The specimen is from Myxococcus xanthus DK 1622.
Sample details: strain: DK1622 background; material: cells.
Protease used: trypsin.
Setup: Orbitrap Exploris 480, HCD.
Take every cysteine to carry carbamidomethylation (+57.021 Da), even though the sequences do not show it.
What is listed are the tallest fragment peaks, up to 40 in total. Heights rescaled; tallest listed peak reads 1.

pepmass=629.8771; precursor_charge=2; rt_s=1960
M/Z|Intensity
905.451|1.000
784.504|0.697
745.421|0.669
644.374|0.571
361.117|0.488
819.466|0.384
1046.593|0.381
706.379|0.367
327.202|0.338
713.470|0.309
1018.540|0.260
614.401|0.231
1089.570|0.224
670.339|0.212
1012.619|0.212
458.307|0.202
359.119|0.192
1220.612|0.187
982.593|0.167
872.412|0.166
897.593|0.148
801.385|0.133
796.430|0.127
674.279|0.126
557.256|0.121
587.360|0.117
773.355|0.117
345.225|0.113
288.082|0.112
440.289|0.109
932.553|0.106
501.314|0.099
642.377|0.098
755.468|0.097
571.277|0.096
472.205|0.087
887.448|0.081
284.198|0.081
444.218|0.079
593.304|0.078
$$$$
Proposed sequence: LVNLILM(+15.99)DAIK (99%)
Elemental formula: C57H103N13O16S
Calculated monoisotopic mass: 1257.7366 Da
Error: +2.4 ppm
Intensity explained: 22%
Backbone bonds with an ion: 5 of 10
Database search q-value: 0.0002
Taxon: Myxococcus xanthus
Residues the ladder does not order: L1-V2, M7-K11
What each peak is:
mz,ion
327.20,b(3)
440.29,b(4)
593.30,y(5)
706.38,y(6)
755.47,y(7)-CH4SO
819.47,y(7)
932.55,y(8)
982.59,y(9)-CH4SO
1046.59,y(9)
Further peaks fit a co-eluting peptide: VVDGDAIMAICTGELVAR/3 at m/z 630.65, with y(3) 345.23, y(4) 458.31, b(6) 557.26, y(6) 644.37, b(7) 670.34, y(7) 745.42, b(8) 801.39, y(8) 905.45, y(9) 1018.54, y(10) 1089.57, y(11) 1220.61